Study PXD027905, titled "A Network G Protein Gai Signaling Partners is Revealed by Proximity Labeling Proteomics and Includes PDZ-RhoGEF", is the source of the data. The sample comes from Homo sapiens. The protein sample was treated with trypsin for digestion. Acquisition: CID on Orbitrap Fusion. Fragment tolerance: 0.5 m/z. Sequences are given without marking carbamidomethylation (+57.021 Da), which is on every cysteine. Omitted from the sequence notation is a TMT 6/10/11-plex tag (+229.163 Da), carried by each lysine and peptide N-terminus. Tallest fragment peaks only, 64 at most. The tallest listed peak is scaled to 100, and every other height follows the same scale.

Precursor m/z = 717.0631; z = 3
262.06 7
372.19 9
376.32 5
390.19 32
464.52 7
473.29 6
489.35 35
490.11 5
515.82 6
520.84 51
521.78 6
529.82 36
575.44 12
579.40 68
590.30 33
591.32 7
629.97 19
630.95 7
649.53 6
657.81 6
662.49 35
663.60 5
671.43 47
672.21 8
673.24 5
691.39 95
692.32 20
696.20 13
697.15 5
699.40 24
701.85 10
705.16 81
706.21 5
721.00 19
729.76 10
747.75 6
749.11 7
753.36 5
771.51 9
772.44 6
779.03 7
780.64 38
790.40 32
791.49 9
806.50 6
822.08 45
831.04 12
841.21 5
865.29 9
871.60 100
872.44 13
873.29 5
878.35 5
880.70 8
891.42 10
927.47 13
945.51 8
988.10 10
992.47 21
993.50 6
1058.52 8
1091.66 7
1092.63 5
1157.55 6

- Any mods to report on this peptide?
  No modification to report.

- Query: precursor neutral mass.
  2148.167 Da. Working: subtract the proton mass 1.00728 from the m/z, then multiply by 3.

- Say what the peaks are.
  - 262.06: y2
- 390.19: y3
- 489.35: y4
- 590.30: y5
- 691.39: y6
- 790.40: y7
- 891.42: y8
- 992.47: y9
- 1091.66: y10
- 575.44: b3
- 945.51: b7
- 1058.52: b8
- 529.82: b8^2+
- 1157.55: b9
- 579.40: b9^2+
- 629.97: b10^2+
- 729.76: b12^2+
- 780.64: b13^2+
- 831.04: b14^2+
- 880.70: b15^2+
- 988.10: b17^2+
- 372.19: y3-18
- 779.03: y15-18^2+
- 927.47: b7-18
- 671.43: b11-18^2+
- 721.00: b12-18^2+
- 771.51: b13-18^2+
- 822.08: b14-18^2+
- 871.60: b15-18^2+
- 591.32: y5 iso1
- 692.32: y6 iso1
- 791.49: y7 iso1
- 993.50: y9 iso1
- 1092.63: y10 iso1

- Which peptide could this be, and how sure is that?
  * TIMPDGTIVTTVTTVQSR [0.99]

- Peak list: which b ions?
  b3, b7, b8, b9, b10, b12, b13, b14, b15 and b17.

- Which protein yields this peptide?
  Phospholipid transfer protein C2CD2L (C2CD2L, O14523), residues 438 to 455.

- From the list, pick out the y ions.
  y2, y3, y4, y5, y6, y7, y8, y9 and y10.

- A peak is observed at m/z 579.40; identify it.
  The peak at m/z 579.40 is b9^2+: the first 9 residues (TIMPDGTIV), charge 2+.